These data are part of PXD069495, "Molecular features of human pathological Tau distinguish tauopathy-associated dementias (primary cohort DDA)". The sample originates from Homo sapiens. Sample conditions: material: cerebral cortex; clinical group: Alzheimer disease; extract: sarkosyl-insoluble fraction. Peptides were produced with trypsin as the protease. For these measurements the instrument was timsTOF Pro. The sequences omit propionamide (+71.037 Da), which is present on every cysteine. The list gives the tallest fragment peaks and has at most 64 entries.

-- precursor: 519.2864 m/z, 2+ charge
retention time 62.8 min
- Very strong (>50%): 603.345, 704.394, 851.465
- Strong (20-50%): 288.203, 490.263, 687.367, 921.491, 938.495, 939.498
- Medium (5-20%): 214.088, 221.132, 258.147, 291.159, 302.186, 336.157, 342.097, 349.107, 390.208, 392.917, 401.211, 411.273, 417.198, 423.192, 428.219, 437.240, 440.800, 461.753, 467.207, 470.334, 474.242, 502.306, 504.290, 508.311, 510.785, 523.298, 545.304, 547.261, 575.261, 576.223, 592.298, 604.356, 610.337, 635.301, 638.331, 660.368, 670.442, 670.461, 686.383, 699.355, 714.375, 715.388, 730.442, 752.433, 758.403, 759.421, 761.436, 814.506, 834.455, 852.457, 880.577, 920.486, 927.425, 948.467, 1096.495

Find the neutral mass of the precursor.
The calculation (m/z − 1.00728) × 2 returns 1036.558 Da.

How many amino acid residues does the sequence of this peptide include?
The peptide is 9 residues long.

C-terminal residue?
R (arginine).

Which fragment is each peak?
y2 +LR = 288.203, y4 +SD = 490.263, y5 +L = 603.345, y6 +T = 704.394, y7 +F = 851.465, y8 +S = 938.495, y6-H2O = 686.383, y6-NH3 = 687.367, y8-H2O = 920.486, int. SFT = 336.157, int. TLSD = 417.198, y8 isotope = 939.498

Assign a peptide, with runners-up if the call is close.
VSFTLSDLR
Posterior probability: 99%
Other contenders: nothing close

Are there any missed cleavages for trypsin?
The peptide contains none.

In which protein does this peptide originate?
E3 ubiquitin-protein ligase HECW2 (HECW2, Q9P2P5), residues 185 to 193.

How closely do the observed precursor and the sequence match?
The m/z calculates to 519.2849, so the error is +2.8 ppm.

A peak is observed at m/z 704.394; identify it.
That's y6 at m/z 704.394, in other words the last 6 residues (TLSDLR), charge 1+.